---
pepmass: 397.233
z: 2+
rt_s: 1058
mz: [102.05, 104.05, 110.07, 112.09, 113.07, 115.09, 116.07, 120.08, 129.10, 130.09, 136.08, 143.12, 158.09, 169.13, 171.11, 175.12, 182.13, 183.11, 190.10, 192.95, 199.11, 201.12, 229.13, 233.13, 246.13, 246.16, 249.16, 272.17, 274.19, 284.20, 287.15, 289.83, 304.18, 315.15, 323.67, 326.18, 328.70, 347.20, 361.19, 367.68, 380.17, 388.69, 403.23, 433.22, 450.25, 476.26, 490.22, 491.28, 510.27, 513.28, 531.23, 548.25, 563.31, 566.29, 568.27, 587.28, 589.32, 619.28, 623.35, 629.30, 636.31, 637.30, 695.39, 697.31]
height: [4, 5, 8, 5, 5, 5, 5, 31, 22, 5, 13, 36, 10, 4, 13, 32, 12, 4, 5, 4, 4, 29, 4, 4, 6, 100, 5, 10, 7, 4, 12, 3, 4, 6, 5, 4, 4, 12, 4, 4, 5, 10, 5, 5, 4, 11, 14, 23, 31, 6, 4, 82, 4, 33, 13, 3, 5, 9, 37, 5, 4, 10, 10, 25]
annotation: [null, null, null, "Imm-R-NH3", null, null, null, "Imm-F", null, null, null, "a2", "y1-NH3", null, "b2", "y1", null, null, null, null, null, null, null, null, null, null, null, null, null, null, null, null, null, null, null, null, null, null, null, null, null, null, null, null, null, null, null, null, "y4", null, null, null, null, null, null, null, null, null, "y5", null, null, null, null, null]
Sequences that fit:
1. LGISFTR (prob. 0.80)

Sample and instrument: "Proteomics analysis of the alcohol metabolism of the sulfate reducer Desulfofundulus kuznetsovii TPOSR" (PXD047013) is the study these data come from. Species of origin: Desulfofundulus sp. TPOSR. Experimental condition: strain: TPOSR (DSM 110707); genome: GCF_011393055.1; material: cells; treatment: lactate (20 mM) as electron donor; time: mid-exponential phase. Digestion protease: trypsin. Instrument: Orbitrap Exploris 480 (fragmentation by HCD).